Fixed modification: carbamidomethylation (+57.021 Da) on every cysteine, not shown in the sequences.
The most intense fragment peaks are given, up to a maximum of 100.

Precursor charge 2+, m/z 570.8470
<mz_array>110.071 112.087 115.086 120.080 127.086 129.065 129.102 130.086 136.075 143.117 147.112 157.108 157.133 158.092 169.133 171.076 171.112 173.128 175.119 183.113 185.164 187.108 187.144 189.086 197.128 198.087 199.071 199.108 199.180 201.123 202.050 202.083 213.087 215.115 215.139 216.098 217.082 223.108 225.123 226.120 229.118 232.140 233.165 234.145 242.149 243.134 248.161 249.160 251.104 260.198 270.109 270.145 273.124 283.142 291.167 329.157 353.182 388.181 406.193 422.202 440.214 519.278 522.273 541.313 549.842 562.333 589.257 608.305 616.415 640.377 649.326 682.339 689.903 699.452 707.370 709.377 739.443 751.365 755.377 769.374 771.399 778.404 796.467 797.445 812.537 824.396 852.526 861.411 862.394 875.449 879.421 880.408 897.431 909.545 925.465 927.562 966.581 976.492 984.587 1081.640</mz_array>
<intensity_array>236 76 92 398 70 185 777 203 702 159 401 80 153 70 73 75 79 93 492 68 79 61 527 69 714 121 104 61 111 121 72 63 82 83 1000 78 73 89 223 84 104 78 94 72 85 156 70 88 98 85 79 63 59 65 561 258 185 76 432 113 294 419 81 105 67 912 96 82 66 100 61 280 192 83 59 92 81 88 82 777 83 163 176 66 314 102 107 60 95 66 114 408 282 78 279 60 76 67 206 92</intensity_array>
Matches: {"RGDIVVVGIGR": 0.99}
Mods: none
Formula: C49H89N17O14
Monoisotopic mass: 1139.6775 Da
Observed mass: 1139.679 Da
Order not fixed by the main ion series: none
Fragment ions:
* 112.09 = immonium R-NH3
* 157.11 = y1-H2O
* 158.09 = y1-NH3
* 175.12 = y1
* 215.12 = y2-NH3
* 232.14 = y2
* 329.16 = b3
* 541.31 = b5
* 562.33 = precursor-NH3++
* 640.38 = b6
* 699.45 = y7
* 739.44 = b7
* 796.47 = b8
* 812.54 = y8
* 909.55 = b9
* 927.56 = y9
* 966.58 = b10
* 984.59 = y10

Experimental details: Proteolysis was carried out with trypsin. Instrument | Orbitrap Fusion Lumos.